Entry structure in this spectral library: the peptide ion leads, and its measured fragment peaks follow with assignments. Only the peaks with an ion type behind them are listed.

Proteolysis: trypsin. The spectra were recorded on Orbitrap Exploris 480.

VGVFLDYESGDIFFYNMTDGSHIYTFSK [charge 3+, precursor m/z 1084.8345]
110.0713 7 H immonium
120.0808 100 F immonium
129.1022 13 a2
136.0757 35 Y immonium
147.1127 10 y1
157.0972 15 b2
219.1492 9 int VF-CO
233.1648 22 int FL-CO
234.1441 18 y2
247.1443 9 int VF
251.1017 9 int DY-CO
256.1656 51 b3
260.0873 10 int SGD
261.1598 17 int FL
279.0960 8 int DY
293.1138 8 int YE
295.1437 5 int FF
304.1658 28 int GVF
373.1726 5 int SGDI
375.2392 19 a4
376.1876 23 int FLD
381.2134 14 y3
389.1311 9 int ESGD
403.2350 12 b4
408.1412 10 int DYE
417.2498 17 int GVFL
482.2617 20 y4
631.3412 6 b6
645.3249 29 y5
758.4095 11 y6
895.4675 12 y7
905.9155 5 y15^2
1039.5215 25 y9
1154.5464 17 y10
1182.5234 12 b11
1255.5959 26 y11
1295.6182 6 b12
1369.5997 7 y12-NH3
1386.6414 15 y12
1500.6776 24 y13
1663.7469 18 y14
1810.8196 13 y15
1957.8773 8 y16
Match confidence: 99%

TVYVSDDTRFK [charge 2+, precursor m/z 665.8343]
120.0808 2 F immonium
129.1019 100 y1-H2O
130.0865 7 y1-NH3
136.0755 15 Y immonium
147.1125 8 y1
173.1281 27 a2
201.1229 14 b2
364.1857 6 b3
484.2383 2 y8^2
551.3317 9 y4
565.7787 4 y9^2
615.3082 2 y10^2
781.3831 3 y6
850.4102 2 y7-H2O
868.4135 22 y7
967.4812 10 y8
1130.5421 17 y9
1229.6205 3 y10
Match confidence: 99%

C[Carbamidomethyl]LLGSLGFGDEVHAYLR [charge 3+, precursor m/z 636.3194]
110.0713 4 H immonium
120.0807 10 F immonium
133.0428 13 a1
171.1126 5 int LG
175.1188 9 y1
177.1022 5 int GF-CO
205.0969 3 int GF
240.1340 8 int LGS-H2O
246.1267 100 a2
258.1447 11 int LGS
262.1176 1 int GFG
274.1216 37 b2
288.2031 4 y2
302.0990 1 int GDE
315.1657 5 int GSLG
330.1845 5 y5^2
377.1447 2 int GFGD
379.7201 2 y6^2
387.2050 10 b3
416.2294 2 a4
434.2388 3 y3-NH3
435.2368 2 y7-H2O^2
444.2275 4 b4
451.2657 9 y3
501.7553 2 y8^2
522.3029 15 y4
530.2645 7 y9^2
603.7977 8 y10^2
632.3085 16 y11^2
659.3616 28 y5
688.8503 7 y12^2
723.3607 2 y13-H2O^2
732.3646 3 y13^2
751.8710 3 y14-H2O^2
758.4292 11 y6
760.8765 6 y14^2
808.4156 2 y15-H2O^2
817.4153 4 y15^2
869.4645 2 y7-H2O
887.4716 12 y7
1002.4968 9 y8
1042.4927 1 y9-NH3
1059.5208 36 y9
1206.5896 12 y10
1263.6112 27 y11
1376.6899 2 y12
Match confidence: 99%

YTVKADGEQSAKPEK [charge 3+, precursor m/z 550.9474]
101.0710 29 Q immonium
102.0550 16 E immonium
129.1023 100 y1-H2O
130.0864 13 y1-NH3
136.0758 93 Y immonium
147.1131 22 y1
187.0719 5 int AD
200.1400 5 int KA
227.1022 13 int PE
228.1718 7 int VK
237.1231 33 a2
247.1080 12 b2-H2O
258.1459 5 y2-H2O
265.1183 15 b2
276.1568 5 y2
315.1675 5 int KAD
346.1776 8 b3-H2O
355.1990 11 y3-H2O
373.2084 58 y3
385.2123 7 y7-H2O^2
385.7074 12 y7-NH3^2
478.7329 4 y9-NH3^2
501.3082 7 y4
544.7650 7 y10^2
545.2767 8 precursor-NH3^3
580.2827 12 y11^2
635.3262 6 y12-H2O^2
635.8178 12 y12-NH3^2
644.3289 16 y12^2
659.3729 30 y6
678.3442 4 b6
693.8667 13 y13^2
744.3890 10 y14^2
770.4007 12 y7-NH3
864.4100 11 b8
973.4996 6 y9
1159.5548 10 y11
Match confidence: 99%

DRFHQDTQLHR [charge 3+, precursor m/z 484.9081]
101.0708 100 Q immonium
110.0712 65 H immonium
175.1190 82 y1
255.1098 11 b2-NH3
268.6517 11 y4-NH3^2
278.6365 20 b4^2
312.1790 27 y2
342.6659 34 b5^2
400.1790 32 b6^2
425.2623 34 y3
478.9045 11 precursor-H2O^3
479.2365 25 precursor-NH3^3
528.2723 22 a4
553.3207 15 y4
556.2631 62 b4
654.3690 40 y5
769.3976 36 y6
799.3517 13 b6
Match confidence: 99%

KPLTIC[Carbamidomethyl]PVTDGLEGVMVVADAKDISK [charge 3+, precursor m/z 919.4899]
102.0546 14 E immonium
104.0526 12 M immonium
129.1019 51 y1-H2O
133.0431 8 C(cam) immonium
147.1123 10 y1
169.1333 17 int PV-CO
197.1281 10 int PV
203.1210 12 int VM-CO
231.1158 17 int VM
234.1443 18 y2
243.1346 10 int LE
286.1389 9 int DGL
347.2289 8 y3
462.2542 13 y4
473.7625 14 y9^2
523.2936 9 y10^2
553.3702 18 b5
583.3098 10 int PVTDGL
588.8182 20 y11^2
590.3510 12 y5
591.8124 26 b11^2
648.3508 12 b12^2
712.8745 18 b13^2
732.3824 16 b14-H2O^2
741.3843 46 b14^2
776.4119 33 y7
781.9135 10 b15-H2O^2
782.4143 11 b15-H2O^2 M+1
790.9171 26 b15^2
847.4489 78 y8
856.4346 9 b16^2
909.5186 24 b8
946.5176 100 y9
1010.5743 13 b9
1022.5319 11 y20^2
1045.5850 64 y10
1102.5477 9 y21^2
1125.5935 17 b10
1176.6259 79 y11
1182.6165 45 b11
1205.6117 12 b23^2
1275.6968 9 y12
1295.6991 23 b12
1332.7163 31 y13
1424.7427 12 b13
1461.7532 16 y14
1481.7672 25 b14
1580.8336 16 b15
Match confidence: 99%